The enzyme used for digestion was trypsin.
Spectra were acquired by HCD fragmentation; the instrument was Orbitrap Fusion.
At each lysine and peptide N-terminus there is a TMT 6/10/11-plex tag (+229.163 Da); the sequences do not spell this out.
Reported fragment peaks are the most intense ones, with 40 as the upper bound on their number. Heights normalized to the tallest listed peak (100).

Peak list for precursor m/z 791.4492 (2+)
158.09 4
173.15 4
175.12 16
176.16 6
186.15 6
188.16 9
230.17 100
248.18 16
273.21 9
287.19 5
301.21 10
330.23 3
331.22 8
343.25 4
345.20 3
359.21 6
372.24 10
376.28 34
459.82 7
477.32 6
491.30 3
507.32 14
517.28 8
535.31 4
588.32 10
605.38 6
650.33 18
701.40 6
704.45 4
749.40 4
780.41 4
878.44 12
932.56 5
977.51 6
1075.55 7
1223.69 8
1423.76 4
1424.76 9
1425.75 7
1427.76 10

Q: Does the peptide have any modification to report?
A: Nope.

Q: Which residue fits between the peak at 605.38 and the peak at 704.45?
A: With a residue mass of 99.07, valine (V) matches the gap of 99.07.

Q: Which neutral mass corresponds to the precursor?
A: Computed: 1580.884 Da. Method: (m/z − 1.00728) × 2.

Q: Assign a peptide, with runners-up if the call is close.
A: AAYDVEVQTK (0.99)

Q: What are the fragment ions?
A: intact tag at 230.17; y1 at 376.28; b4 at 650.33; a3 at 507.32; b6 at 878.44; b1 at 301.21; b2 at 372.24; a1 at 273.21; b7 at 977.51; y2 at 477.32; y3 at 605.38; y6 at 932.56; b5 at 749.40; b3 at 535.31; y4 at 704.45

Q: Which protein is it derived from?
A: Flotillin-1 (Flo1, O61491), residues 224 to 233.

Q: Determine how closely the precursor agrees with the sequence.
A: The theoretical m/z is 791.4481, which gives an error of +1.4 ppm.